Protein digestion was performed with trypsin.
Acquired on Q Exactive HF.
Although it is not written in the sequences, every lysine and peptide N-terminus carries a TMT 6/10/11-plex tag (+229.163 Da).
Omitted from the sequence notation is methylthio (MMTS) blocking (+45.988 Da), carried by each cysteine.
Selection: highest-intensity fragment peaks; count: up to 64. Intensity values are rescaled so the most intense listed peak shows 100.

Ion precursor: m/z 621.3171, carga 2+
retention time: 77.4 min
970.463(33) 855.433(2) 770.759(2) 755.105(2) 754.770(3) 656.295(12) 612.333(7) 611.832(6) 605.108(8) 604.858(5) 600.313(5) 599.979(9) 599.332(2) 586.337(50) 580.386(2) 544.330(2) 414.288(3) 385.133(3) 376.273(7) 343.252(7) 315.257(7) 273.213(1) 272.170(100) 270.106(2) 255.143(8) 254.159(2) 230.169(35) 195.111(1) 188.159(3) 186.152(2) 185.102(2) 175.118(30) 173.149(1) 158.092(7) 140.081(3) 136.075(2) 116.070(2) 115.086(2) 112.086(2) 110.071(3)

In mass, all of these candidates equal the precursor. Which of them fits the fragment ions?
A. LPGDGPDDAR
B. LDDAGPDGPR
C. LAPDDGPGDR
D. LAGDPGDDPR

D.

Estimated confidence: 0.99
Identified fragments: immonium R-NH3 at 112.086, y1-NH3+ at 158.092, y1+ at 175.118, cleaved tag at 230.169, y2-H2O+ at 254.159, y2-NH3+ at 255.143, int(GDP) at 270.106, y2+ at 272.170, a1+ at 315.257, b1+ at 343.252, int(DPGD) at 385.133, b2+ at 414.288, b4+ at 586.337, y6+ at 656.295, b7+ at 855.433, b8+ at 970.463